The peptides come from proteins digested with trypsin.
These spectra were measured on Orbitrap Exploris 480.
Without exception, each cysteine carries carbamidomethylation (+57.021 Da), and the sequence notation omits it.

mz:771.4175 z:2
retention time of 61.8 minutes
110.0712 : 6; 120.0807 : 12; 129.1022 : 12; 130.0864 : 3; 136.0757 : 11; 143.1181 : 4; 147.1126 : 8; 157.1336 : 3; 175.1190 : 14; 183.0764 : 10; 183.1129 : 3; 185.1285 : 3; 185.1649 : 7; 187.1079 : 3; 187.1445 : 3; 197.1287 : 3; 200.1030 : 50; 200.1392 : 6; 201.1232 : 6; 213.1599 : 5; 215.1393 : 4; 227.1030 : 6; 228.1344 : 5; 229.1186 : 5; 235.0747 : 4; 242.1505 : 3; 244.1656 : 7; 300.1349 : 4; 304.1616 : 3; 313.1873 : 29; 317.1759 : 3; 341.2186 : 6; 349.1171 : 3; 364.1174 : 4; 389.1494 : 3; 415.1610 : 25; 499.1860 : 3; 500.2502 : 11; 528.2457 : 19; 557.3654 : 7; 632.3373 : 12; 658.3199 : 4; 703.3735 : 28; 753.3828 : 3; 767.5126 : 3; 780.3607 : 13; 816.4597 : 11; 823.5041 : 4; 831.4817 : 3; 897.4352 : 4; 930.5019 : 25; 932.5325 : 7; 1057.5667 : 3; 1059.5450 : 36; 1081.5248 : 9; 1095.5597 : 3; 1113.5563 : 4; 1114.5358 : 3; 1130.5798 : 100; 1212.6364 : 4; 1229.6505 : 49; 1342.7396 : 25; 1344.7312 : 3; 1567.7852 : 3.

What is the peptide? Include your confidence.
AQLVAENIASQLER, 0.99

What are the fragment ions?
157.13: internal IA-CO | 175.12: y1 | 183.08: b2-NH3 | 185.13: internal IA | 185.16: internal LV-CO | 200.10: b2 | 200.14: internal NI-CO | 213.16: internal LV | 228.13: internal NI | 242.15: internal QL | 304.16: y2 | 313.19: b3 | 341.22: internal QLV | 632.34: y5 | 703.37: y6 | 816.46: y7 | 930.50: y8 | 1059.55: y9 | 1113.56: y10-NH3 | 1130.58: y10 | 1229.65: y11 | 1342.74: y12

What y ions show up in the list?
y1, y2, y5, y6, y7, y8, y9, y10, y11 and y12.

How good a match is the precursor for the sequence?
-0.3 ppm, based on a calculated m/z of 771.4177.

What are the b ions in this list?
b2 and b3.